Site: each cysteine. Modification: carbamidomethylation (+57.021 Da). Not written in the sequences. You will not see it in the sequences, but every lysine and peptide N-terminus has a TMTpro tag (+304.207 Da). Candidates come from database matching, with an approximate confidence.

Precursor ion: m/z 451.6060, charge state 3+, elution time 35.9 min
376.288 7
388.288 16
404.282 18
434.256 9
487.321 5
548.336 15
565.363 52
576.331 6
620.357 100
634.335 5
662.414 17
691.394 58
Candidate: VTDAPNK, probability 95%
Calculated mass: 1351.7957 Da
Bonds covered: 4 of 6
Protein: C-Jun-amino-terminal kinase-interacting protein 4 (SPAG9, O60271)
Species: Homo sapiens
Neutral mass: 1351.796 Da
Order taken from the database: T2-D3, N6-K7
Peak labels: 376.288: a1, 404.282: b1, 487.321: b2-18, 548.336: y2-17, 565.363: y2, 620.357: b3, 662.414: y3, 691.394: b4

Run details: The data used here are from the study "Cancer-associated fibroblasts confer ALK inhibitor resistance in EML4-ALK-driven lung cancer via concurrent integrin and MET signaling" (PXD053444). Species of origin: Homo sapiens. Sample details: run type: fraction series; extract: whole proteome (no phospho-enrichment); tmt channels: vehicle (DMSO) or ALK inhibitor (AL1), monoculture or coculture with fibroblasts, 4 replicates each; fraction: 14. Proteins were proteolysed with trypsin. The data come from Q Exactive.